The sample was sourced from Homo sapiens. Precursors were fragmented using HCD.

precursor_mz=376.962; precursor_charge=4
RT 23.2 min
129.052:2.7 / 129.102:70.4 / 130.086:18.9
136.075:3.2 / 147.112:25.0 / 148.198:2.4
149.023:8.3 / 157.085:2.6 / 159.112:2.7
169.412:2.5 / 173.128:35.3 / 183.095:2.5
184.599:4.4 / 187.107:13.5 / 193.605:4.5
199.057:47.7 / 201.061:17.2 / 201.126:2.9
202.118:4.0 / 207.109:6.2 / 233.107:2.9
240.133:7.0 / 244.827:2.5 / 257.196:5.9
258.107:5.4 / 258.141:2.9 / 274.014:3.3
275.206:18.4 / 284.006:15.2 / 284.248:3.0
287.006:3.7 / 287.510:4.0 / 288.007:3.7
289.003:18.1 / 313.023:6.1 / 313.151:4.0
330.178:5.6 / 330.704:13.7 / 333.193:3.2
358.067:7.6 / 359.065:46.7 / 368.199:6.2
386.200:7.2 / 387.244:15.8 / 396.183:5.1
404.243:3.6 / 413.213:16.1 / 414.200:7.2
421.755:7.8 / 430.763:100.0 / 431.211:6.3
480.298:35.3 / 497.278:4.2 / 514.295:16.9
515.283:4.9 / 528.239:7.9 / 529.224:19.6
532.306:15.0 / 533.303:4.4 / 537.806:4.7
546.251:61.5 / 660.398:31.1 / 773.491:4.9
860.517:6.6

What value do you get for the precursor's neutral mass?
Multiplying (m/z − 1.00728) by 4 gives a neutral mass of 1503.819 Da.

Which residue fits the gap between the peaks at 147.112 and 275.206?
The peaks are 128.094 apart, matching lysine (K) with residue mass 128.095.

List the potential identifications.
KSNTDVSLKQEKK (99%)

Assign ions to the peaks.
129.10 y1-H2O, 130.09 y1-NH3, 147.11 y1, 159.11 VS-CO internal, 187.11 VS internal, 207.11 b4-H2O^2, 257.20 y2-H2O, 258.11 QE internal, 258.14 y4-NH3^2, 275.21 y2, 287.51 y7^3, 313.15 b3-NH3, 330.18 b3, 330.70 y5^2, 386.20 KQE internal, 387.24 y6^2, 404.24 y3, 413.21 b4-H2O, 414.20 b4-NH3, 421.76 y7-H2O^2, 430.76 y7^2, 480.30 y8^2, 514.30 y4-H2O, 515.28 y4-NH3, 528.24 b5-H2O, 529.22 b5-NH3, 532.31 y4, 537.81 y9^2, 546.25 b5, 660.40 y5, 773.49 y6, 860.52 y7

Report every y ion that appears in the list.
y1, y2, y3, y4, y5, y6, y7, y8 and y9.

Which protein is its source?
MORC family CW-type zinc finger protein 1 (MORC1, Q86VD1), residues 733 to 745.